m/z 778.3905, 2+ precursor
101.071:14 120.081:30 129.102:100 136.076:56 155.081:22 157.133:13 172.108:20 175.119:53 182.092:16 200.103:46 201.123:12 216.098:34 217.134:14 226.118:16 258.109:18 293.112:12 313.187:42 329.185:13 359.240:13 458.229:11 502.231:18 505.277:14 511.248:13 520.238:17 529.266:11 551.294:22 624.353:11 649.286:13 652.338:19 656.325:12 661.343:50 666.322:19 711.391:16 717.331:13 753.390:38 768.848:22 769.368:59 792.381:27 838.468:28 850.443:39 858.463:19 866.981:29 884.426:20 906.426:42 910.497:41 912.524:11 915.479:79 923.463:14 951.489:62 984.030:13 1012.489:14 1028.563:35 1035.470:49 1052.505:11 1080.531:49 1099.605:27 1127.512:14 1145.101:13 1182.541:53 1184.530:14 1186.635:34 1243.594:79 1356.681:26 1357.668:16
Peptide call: QAIYETALDASFAR (prob. 99%)
Molecular formula: C69H106N18O23
Intensity explained: 32%
Organism: Rhizobium johnstonii
Observed mass: 1554.766 Da
Order taken from the database: Q1-A2, A7-L8, A10-A13
Annotated peaks:
a1+	101.071
imm F	120.081
imm Y	136.076
a2+	172.108
y1+	175.119
b2-H2O+	182.092
b2+	200.103
b3+	313.187
y5+	551.294
y6+	666.322
y8+	850.443
y9+	951.489
y10+	1080.531
y11+	1243.594
y12+	1356.681
Likely also present: LTKPWEGEGPLDQMTFSTAAR, 3+, precursor 779.05. Ions: y6+ 652.338, y7+ 753.390, y8+ 884.426, y9+ 1012.489, y10+ 1127.512

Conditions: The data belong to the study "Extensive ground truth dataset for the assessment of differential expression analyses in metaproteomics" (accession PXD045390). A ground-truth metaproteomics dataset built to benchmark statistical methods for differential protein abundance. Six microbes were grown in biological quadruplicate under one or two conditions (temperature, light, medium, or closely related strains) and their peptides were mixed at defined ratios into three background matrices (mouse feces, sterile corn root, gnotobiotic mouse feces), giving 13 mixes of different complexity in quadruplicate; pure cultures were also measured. The peptides come from proteins digested with trypsin. Fragmentation by HCD; spectra measured on Orbitrap Exploris 480.